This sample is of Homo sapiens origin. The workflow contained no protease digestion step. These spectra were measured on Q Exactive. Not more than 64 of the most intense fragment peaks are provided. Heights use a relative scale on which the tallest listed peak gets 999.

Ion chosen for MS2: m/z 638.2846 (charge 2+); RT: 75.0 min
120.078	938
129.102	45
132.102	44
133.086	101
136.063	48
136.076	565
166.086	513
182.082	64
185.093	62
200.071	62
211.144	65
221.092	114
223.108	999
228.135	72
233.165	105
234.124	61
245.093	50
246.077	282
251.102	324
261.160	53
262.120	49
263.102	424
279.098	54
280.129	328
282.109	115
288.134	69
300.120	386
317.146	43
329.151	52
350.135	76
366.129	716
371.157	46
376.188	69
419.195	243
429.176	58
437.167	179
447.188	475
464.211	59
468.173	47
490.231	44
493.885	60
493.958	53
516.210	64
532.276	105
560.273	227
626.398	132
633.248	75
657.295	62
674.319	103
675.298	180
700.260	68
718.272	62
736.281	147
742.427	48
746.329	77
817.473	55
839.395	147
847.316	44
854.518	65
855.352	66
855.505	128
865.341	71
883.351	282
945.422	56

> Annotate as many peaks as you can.
166.086 y1+ +F, 280.129 y2+ +N, 839.395 y7+, 251.102 b2+ +SY, 366.129 b3+ +D, 437.167 b4+ +A, 736.281 b7+ +PSD, 883.351 b8+ +F, 262.120 y2-H2O+, 263.102 y2-NH3+, 376.188 y3-NH3+, 516.210 b5-H2O+, 718.272 b7-H2O+, 865.341 b8-H2O+, 223.108 a2+, 855.352 a8+, 185.093 PS internal, 228.135 IN internal, 233.165 FI-CO internal, 261.160 FI internal, 279.098 YD internal, 282.109 PSD-H2O internal, 300.120 PSD internal, 350.135 YDA internal, 371.157 DAPS internal, 447.188 YDAP internal, 490.231 DFIN internal, 560.273 PSDFI internal, 674.319 PSDFIN internal, 136.076 imm(Y)

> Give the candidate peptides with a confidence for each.
SYDAPSDFINF - very strong

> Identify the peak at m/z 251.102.
The signal at m/z 251.102 corresponds to b2+, namely the first 2 residues (SY), charge 1+.

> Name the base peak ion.
The identity of the m/z 223.108 peak is a2+: the first 2 residues (SY), charge 1+, minus CO.

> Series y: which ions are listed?
y1, y2 and y7.

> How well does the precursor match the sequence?
Compared with the calculated m/z (638.2800), the error amounts to +7.1 ppm.